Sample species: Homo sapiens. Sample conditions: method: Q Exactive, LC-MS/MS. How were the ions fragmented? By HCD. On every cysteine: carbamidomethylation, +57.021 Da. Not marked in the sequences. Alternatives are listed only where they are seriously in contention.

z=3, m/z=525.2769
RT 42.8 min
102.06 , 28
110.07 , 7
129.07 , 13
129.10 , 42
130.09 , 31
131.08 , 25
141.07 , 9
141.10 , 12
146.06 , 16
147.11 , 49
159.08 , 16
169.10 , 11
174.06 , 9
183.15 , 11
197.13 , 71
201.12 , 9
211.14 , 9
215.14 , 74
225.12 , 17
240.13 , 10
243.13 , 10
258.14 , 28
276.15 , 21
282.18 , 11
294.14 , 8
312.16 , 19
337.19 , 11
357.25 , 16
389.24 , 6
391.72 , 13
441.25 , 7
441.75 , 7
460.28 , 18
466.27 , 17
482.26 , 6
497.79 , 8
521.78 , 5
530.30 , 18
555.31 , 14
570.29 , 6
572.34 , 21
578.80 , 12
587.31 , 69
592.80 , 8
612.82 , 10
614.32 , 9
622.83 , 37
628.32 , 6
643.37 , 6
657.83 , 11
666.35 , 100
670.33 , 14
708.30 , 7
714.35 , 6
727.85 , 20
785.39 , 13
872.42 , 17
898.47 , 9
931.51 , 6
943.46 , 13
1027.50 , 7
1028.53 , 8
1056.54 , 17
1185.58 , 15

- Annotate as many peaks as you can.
  y1+ 147.11; y2+ 276.15; y3+ 389.24; y4+ 460.28; y8++ 466.27; y9++ 530.30; y10++ 587.31; y11++ 622.83; y12++ 666.35; y13+++ 482.26; b2+ 243.13; b11+ 1185.58; b13++ 714.35; y1-H2O+ 129.10; y1-NH3+ 130.09; y2-H2O+ 258.14; y9-NH3++ 521.78; y10-NH3++ 578.80; y11-NH3++ 614.32; y12-NH3++ 657.83; b2-H2O+ 225.12; b3-H2O+ 312.16; a1+ 102.06; a2+ 215.14; internal-SA-CO 131.08; internal-SA-H2O 141.07; internal-SA 159.08; internal-LS 201.12

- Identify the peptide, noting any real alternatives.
  ELSANQSRIDALEK [0.99]